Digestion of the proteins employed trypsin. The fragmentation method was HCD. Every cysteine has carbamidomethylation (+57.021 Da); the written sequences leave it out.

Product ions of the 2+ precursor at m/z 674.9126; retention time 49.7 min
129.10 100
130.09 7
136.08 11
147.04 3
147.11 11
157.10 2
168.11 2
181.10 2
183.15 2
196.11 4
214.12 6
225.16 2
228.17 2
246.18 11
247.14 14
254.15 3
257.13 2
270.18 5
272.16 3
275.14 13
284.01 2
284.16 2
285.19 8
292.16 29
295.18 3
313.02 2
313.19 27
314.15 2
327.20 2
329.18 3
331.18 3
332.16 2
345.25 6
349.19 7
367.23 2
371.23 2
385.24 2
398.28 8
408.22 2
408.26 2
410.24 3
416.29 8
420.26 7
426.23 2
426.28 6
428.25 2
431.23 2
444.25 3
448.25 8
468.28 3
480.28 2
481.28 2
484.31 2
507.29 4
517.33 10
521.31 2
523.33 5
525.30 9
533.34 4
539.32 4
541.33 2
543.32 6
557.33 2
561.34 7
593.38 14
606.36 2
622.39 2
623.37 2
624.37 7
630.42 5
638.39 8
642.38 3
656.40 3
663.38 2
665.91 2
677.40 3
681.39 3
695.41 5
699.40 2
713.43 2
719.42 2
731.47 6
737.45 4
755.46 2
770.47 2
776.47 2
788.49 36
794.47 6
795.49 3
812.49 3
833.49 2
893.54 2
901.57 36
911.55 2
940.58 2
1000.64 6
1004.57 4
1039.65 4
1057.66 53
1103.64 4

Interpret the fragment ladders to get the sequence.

The precursor appears at m/z 674.9126 with charge 2+; its neutral mass is 1347.811 Da.

y ladder (C-terminus first), start = water + proton (19.018):
y1 147.11: +128.09 = K
y2 246.18: +99.07 = V
y3 345.25: +99.07 = V
y4 416.29: +71.04 = A
y5 517.33: +101.04 = T
y6 630.42: +113.09 = L/I
y7 731.47: +101.05 = T
y8 788.49: +57.02 = G
y9 901.57: +113.08 = L/I
y10 1000.64: +99.07 = V
y11 1057.66: +57.02 = G
Whole peptide (MH+) minus the last y ion: 291.16 = a gap that fits K + Y (order open)

b series, N-terminal end first, starting from the mass of a proton (1.007):
b2 292.16: +291.15 = a gap that fits K + Y (order open)
b3 349.19: +57.03 = G
b4 448.25: +99.06 = V
b5 561.34: +113.09 = L/I
b ion 1004.57: +443.23 = a gap, left open
b ion 1103.64: +99.07 = V
From the final b ion to the whole peptide (MH+ minus water): 227.17 = a gap that fits K + V (order open)

What the steps support is [gap 291.15]GVLGTLTAVVK; they leave the rest open. Leu and Ile weigh the same, so both are written L.

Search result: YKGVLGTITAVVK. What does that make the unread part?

YK accounts for the 291.15 gap (calc. 291.158).
The whole peptide comes to 1347.813 Da, against 1347.811 measured.

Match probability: 0.99
Explained peaks: 147.11 (y1), 246.18 (y2), 345.25 (y3), 416.29 (y4), 517.33 (y5), 630.42 (y6), 731.47 (y7), 788.49 (y8), 901.57 (y9), 1000.64 (y10), 1057.66 (y11), 593.38 (y12(2+)), 292.16 (b2), 349.19 (b3), 448.25 (b4), 561.34 (b5), 1004.57 (b10), 1103.64 (b11), 129.10 (y1-H2O), 130.09 (y1-NH3), 228.17 (y2-H2O), 398.28 (y4-H2O), 770.47 (y8-H2O), 1039.65 (y11-H2O), 275.14 (b2-NH3), 331.18 (b3-H2O), 332.16 (b3-NH3), 431.23 (b4-NH3), 543.32 (b11-H2O(2+)), 420.26 (a4), 533.34 (a5), 665.91 (precursor-H2O(2+)), 157.10 (int GV), 254.15 (int LGT-H2O), 270.18 (int GVL), 272.16 (int LGT), 285.19 (int KGV), 327.20 (int GVLG), 371.23 (int VLGT), 136.08 (imm(Y))